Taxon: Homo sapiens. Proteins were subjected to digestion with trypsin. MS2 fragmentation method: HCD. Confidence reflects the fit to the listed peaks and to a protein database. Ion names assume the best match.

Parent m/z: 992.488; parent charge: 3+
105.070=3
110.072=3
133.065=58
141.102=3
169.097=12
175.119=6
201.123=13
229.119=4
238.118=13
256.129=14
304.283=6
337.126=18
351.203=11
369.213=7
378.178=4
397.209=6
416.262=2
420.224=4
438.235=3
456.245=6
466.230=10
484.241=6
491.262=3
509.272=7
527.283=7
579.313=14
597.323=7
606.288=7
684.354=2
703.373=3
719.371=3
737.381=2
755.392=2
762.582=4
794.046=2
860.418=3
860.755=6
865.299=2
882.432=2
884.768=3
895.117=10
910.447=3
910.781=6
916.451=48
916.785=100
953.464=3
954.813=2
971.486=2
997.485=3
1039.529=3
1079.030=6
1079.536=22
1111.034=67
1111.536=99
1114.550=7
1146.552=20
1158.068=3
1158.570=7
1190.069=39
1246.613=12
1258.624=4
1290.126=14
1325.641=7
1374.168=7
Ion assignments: 175.119 = y1 +R, 416.262 = y3 +LQ, 703.373 = y6 +SAE, 1039.529 = y9 +HAQ, 882.432 = y15++, 953.464 = y17++ +AA, 1111.034 = y20++ +PMS, 1146.552 = y21++ +A, 1190.069 = y22++ +S, 1246.613 = y23++ +L, 1290.126 = y24++ +S, 1325.641 = y25++ +A, 1374.168 = y26++ +P, 916.451 = y26+++, 229.119 = b2 +DL, 397.209 = b4 +PA, 484.241 = b5 +S, 597.323 = b6 +L, 684.354 = b7 +S, 755.392 = b8 +A, 1079.030 = y20-CH4SO++, 1114.550 = y21-CH4SO++, 1158.068 = y22-CH4SO++, 466.230 = b5-H2O, 579.313 = b6-H2O, 737.381 = b8-H2O, 201.123 = a2, 369.213 = a4, 456.245 = a5, 238.118 = internal-PAS-H2O, 256.129 = internal-PAS, 527.283 = internal-PASLSA, 110.072 = Imm-H, 916.785 = y26+++ isotope, 1111.536 = y20++ isotope, 1158.570 = y22-CH4SO++ isotope
Potential peptides: {"DLPASLSAPMSAAHQLQAM[Oxidation]HAQSAELQR": "good"}
Mods: oxidation on M19; Chemical formula: C124H203N39O42S2; Calculated mass: 2974.4389 Da; Matched intensity: 73%; Bond coverage: 13 of 27; Source protein: Atrophin-1 (ATN1, P54259); Location: 1125-1152; Taxon: Homo sapiens